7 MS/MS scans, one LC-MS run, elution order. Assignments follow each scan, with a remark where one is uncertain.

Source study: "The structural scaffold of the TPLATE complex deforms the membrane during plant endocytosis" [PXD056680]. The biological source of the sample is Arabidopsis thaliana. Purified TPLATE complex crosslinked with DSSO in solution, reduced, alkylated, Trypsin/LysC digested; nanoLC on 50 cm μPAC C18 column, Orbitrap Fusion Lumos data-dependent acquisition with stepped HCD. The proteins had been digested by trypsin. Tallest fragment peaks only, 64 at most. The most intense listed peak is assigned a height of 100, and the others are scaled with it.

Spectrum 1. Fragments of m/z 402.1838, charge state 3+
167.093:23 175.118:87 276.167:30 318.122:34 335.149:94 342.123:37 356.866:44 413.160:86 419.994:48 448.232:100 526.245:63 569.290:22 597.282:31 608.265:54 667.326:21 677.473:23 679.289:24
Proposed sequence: M[+15.9949]H[+57.0215]ALAC[+57.0215]IC[+57.0215]R (0.45); or [+57.0215]-M[+15.9949]HALAC[+57.0215]IC[+57.0215]R (0.30)
Fragment annotation under the best match:
| m/z | ion |
|---|---|
| 175.12 | y1 |
| 318.12 | y2-NH3 |
| 335.15 | y2 |
| 342.12 | b2 |
| 413.16 | b3 |
| 448.23 | y3 |
| 526.25 | b4 |
| 569.29 | a5 |
| 597.28 | b5 |
| 608.27 | y4 |

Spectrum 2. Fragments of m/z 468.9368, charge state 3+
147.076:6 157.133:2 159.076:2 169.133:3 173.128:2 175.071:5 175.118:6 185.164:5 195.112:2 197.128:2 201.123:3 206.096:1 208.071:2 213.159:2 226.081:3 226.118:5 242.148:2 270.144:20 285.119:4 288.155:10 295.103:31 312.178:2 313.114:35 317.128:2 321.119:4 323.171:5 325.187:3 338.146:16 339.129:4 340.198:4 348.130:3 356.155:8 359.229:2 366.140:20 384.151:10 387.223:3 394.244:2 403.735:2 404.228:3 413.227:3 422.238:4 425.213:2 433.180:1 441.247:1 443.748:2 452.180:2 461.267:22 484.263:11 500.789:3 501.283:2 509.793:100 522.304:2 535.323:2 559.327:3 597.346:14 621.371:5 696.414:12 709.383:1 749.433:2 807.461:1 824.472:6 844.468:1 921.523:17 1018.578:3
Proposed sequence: SSLVPPQVLATHR (0.99)
Mods: none
Monoisotopic mass: 1403.7885 Da
Matched intensity: 60%
Fragment annotation:
| m/z | ion |
|---|---|
| 147.08 | a2 |
| 169.13 | int VP-CO |
| 173.13 | int SL-CO |
| 175.07 | b2 |
| 175.12 | y1 |
| 185.16 | int LV-CO |
| 195.11 | int PP |
| 197.13 | int VP |
| 201.12 | int SL |
| 213.16 | int LV |
| 226.12 | int PQ |
| 270.14 | b3-H2O |
| 288.16 | b3 |
| 312.18 | y2 |
| 323.17 | int PPQ |
| 325.19 | int PQV |
| 340.20 | y6-NH3 2+ |
| 359.23 | a4 |
| 387.22 | b4 |
| 403.74 | y7-H2O 2+ |
| 404.23 | y7-NH3 2+ |
| 413.23 | y3 |
| 422.24 | int VPPQ |
| 461.27 | y8 2+ |
| 484.26 | y4 |
| 500.79 | y9-H2O 2+ |
| 501.28 | y9-NH3 2+ |
| 509.79 | y9 2+ |
| 535.32 | int PPQVL |
| 559.33 | y10 2+ |
| 597.35 | y5 |
| 696.41 | y6 |
| 709.38 | b7 |
| 824.47 | y7 |
| 1018.58 | y9 |

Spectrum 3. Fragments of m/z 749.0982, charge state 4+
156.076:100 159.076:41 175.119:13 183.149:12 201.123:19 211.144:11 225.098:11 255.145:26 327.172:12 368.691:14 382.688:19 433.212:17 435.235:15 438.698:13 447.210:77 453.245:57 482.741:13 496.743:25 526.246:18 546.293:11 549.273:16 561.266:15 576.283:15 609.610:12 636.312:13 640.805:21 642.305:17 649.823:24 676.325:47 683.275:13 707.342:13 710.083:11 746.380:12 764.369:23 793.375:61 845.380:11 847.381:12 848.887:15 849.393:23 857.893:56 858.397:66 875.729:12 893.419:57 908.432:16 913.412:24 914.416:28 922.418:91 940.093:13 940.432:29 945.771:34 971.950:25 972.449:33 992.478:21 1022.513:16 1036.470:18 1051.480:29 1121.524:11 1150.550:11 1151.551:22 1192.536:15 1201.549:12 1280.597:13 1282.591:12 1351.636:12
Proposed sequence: SAPLSHNSQEVEESFAEEEFRHPTVH (0.99)
Mods: none
Monoisotopic mass: 2992.3587 Da
Matched intensity: 62%
Fragment annotation:
| m/z | ion |
|---|---|
| 156.08 | y1 |
| 159.08 | b2 |
| 183.15 | int PL-CO |
| 201.12 | int LS |
| 211.14 | int PL |
| 225.10 | int SH |
| 255.15 | y2 |
| 435.24 | y4-H2O |
| 453.25 | y4 |
| 526.25 | b10 2+ |
| 549.27 | int PLSHN |
| 576.28 | y9 2+ |
| 636.31 | int PLSHNS |
| 640.81 | y10 2+ |
| 676.33 | y11 2+ |
| 707.34 | b7 |
| 793.38 | y13 2+ |
| 857.89 | y14 2+ |
| 858.40 | y14 2+ iso1 |
| 875.73 | y22 3+ |
| 913.41 | y23 3+ |
| 922.42 | y15 2+ |
| 945.77 | y24 3+ |
| 971.95 | y16 2+ |
| 972.45 | y16 2+ iso1 |
| 1022.51 | y8 |
| 1036.47 | y17 2+ |
| 1051.48 | b10 |
| 1150.55 | b11 |
| 1151.55 | y9 |
| 1192.54 | y20-NH3 2+ |
| 1280.60 | y10 |
| 1351.64 | y11 |

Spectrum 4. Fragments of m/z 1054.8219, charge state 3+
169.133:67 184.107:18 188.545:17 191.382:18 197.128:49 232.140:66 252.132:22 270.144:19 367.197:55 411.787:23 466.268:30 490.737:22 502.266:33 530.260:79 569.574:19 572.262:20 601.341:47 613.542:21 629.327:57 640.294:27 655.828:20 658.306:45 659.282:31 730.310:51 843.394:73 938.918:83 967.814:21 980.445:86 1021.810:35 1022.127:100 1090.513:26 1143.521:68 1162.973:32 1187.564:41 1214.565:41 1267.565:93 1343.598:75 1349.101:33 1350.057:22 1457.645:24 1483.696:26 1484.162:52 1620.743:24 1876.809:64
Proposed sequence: VPPTAYPLTGSSDPC[+57.0215]YIEAYHLAD[-18.0106]TNDGR (0.15); or VPPTAYPLTGSSDPC[+57.0215]YIEAYHLADTND[-18.0106]GR (0.15); or VPPTAYPLTGSSDPC[+57.0215]YIEAYHLADT[-18.0106]NDGR (0.05)
Fragment annotation under the best match:
| m/z | ion |
|---|---|
| 169.13 | a2 |
| 197.13 | b2 |
| 232.14 | y2 |
| 252.13 | int PTA-H2O |
| 270.14 | int PTA |
| 367.20 | int PPTA |
| 466.27 | b5 |
| 490.74 | y9 2+ |
| 530.26 | int PPTAY |
| 572.26 | y10 2+ |
| 629.33 | b6 |
| 659.28 | y6 |
| 730.31 | y7 |
| 843.39 | y8 |
| 938.92 | y16 2+ |
| 980.45 | y9 |
| 1143.52 | y10 |
| 1214.57 | y11 |
| 1267.57 | y23 2+ |
| 1343.60 | y12 |
| 1349.10 | y24 2+ |
| 1457.65 | b27-NH3 2+ |
| 1876.81 | y16 |

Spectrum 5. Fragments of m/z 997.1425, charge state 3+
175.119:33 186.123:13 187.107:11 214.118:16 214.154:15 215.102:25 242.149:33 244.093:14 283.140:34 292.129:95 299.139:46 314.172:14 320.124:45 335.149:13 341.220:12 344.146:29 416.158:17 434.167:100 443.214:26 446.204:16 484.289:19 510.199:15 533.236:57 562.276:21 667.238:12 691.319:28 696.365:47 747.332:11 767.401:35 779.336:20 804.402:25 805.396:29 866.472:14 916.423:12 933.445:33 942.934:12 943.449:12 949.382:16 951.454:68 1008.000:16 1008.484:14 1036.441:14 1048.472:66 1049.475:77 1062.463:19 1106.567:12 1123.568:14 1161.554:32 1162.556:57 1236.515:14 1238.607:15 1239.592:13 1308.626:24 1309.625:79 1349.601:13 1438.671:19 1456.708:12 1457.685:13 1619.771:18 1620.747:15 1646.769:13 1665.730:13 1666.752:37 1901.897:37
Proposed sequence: [+57.0215]-DFNVVDVEIPGQYFADQEVAPDHTVK (0.65); or D[+57.0215]FNVVDVEIPGQYFADQEVAPDHTVK (0.10)
Fragment annotation under the best match:
| m/z | ion |
|---|---|
| 186.12 | int NV-CO |
| 187.11 | int VD-CO |
| 214.12 | int NV |
| 215.10 | int VD |
| 244.09 | int DQ |
| 283.14 | int PGQ |
| 292.13 | a2 |
| 314.17 | int VVD |
| 320.12 | b2 |
| 344.15 | int DVE |
| 416.16 | b3-H2O |
| 434.17 | b3 |
| 443.21 | int VDVE |
| 446.20 | int PGQY |
| 484.29 | y4 |
| 533.24 | b4 |
| 696.37 | y6 |
| 747.33 | b6 |
| 767.40 | y7 |
| 866.47 | y8 |
| 942.93 | y17-NH3 2+ |
| 951.45 | y17 2+ |
| 1008.00 | y18 2+ |
| 1123.57 | y10 |
| 1238.61 | y11 |
| 1309.63 | y12 |
| 1456.71 | y13 |
| 1619.77 | y14 |
| 1901.90 | y17 |

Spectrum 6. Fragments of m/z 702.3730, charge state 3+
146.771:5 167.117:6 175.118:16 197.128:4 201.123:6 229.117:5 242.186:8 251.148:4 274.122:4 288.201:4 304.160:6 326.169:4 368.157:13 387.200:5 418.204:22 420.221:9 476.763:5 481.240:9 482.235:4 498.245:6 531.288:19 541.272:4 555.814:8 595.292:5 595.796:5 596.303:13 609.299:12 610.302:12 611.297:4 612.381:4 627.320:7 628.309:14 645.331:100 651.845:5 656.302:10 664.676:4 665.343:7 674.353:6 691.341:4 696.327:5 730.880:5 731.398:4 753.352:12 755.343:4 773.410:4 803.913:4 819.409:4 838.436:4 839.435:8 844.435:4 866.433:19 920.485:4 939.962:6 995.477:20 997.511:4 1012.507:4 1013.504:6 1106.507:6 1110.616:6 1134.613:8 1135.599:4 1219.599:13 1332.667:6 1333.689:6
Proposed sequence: TEHIQSGLEE[-18.0106]LIKNLNER (0.85)
Mods: dehydration on E10
Monoisotopic mass: 2104.0913 Da
Matched intensity: 63%
Fragment annotation:
| m/z | ion |
|---|---|
| 175.12 | y1 |
| 242.19 | int IK |
| 251.15 | int HI |
| 304.16 | y2 |
| 368.16 | b3 |
| 418.20 | y3 |
| 481.24 | b4 |
| 498.25 | b9 2+ |
| 531.29 | y4 |
| 555.81 | y9 2+ |
| 609.30 | b5 |
| 610.30 | b11 2+ |
| 627.32 | y5-H2O |
| 628.31 | y5-NH3 |
| 645.33 | y5 |
| 696.33 | b6 |
| 730.88 | b13 2+ |
| 753.35 | b7 |
| 838.44 | a8 |
| 866.43 | b8 |
| 995.48 | b9 |
| 1106.51 | b10 |
| 1110.62 | y9 |
| 1219.60 | b11 |
| 1332.67 | b12 |

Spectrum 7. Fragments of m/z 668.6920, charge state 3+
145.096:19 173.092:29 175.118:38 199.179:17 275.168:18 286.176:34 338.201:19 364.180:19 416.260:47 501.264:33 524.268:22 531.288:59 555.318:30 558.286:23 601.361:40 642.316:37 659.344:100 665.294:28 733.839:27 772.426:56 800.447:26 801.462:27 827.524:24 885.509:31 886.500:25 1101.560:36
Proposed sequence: TALLFDELSELLQN[+0.9840]GALR (0.90)
Mods: deamidation on N14
Monoisotopic mass: 2003.0575 Da
Matched intensity: 52%
Fragment annotation:
| m/z | ion |
|---|---|
| 145.10 | a2 |
| 173.09 | b2 |
| 175.12 | y1 |
| 286.18 | b3 |
| 416.26 | y4 |
| 531.29 | y5 |
| 642.32 | y6-NH3 |
| 659.34 | y6 |
| 772.43 | y7 |
| 885.51 | y8 |